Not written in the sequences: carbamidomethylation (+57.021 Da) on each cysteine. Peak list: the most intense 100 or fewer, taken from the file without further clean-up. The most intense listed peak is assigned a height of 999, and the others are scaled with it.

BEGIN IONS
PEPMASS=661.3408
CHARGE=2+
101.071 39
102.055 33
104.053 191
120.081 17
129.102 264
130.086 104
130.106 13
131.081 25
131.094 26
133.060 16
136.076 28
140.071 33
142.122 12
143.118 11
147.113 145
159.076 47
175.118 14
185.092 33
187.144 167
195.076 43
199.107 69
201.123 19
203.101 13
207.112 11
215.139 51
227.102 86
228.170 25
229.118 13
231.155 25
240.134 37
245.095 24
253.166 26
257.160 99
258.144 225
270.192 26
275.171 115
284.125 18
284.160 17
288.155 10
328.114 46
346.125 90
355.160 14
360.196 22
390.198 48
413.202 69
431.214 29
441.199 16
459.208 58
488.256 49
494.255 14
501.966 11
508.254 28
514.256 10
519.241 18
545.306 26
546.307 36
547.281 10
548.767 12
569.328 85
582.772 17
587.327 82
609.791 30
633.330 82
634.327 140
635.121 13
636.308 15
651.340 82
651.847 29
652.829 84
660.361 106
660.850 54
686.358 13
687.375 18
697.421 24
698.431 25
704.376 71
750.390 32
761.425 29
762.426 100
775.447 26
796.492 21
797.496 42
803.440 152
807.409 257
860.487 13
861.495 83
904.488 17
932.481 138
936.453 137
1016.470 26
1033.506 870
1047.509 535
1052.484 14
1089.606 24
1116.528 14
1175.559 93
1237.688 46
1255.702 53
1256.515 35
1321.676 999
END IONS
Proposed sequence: LRFESAVEDQK [high]
Modified residues: none
Chemical formula: C57H92N16O20
Matched intensity: 46%
Source protein: Flagellin biosynthesis protein FlgD (BKM63_19675, A0A1J7CKK8)
Protein positions: 117-127
Neutral mass: 1320.667 Da
Annotation: 147.11 (y1), 275.17 (y2), 390.20 (y3), 519.24 (y4), 1052.48 (y9), 270.19 (b2), 546.31 (b4), 633.33 (b5), 704.38 (b6), 803.44 (b7), 932.48 (b8), 1047.51 (b9), 1175.56 (b10), 129.10 (y1-H2O), 130.09 (y1-NH3), 257.16 (y2-H2O), 258.14 (y2-NH3), 253.17 (b2-NH3), 686.36 (b6-H2O), 775.45 (a7), 904.49 (a8), 652.83 (precursor-NH3++), 1321.68 (precursor), 101.07 (imm. Q), 102.06 (imm. E), 120.08 (imm. F), 130.11 (y1-H2O isotope)

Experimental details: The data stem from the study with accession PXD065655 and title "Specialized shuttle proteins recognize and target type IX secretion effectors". Organism: Flavobacterium johnsoniae. The sample: strain: CJ1827 (streptomycin-resistant derivative of ATCC 17061); material: cell lysate; medium: Casitone Yeast Extract (CYE); extract: anti-GFP co-immunoprecipitation after DSSO cross-linking. Protein digestion was performed with trypsin. Instrument of acquisition: Q Exactive Plus. Fragment m/z values are singly charged equivalents where a charge could be assigned, and as recorded otherwise.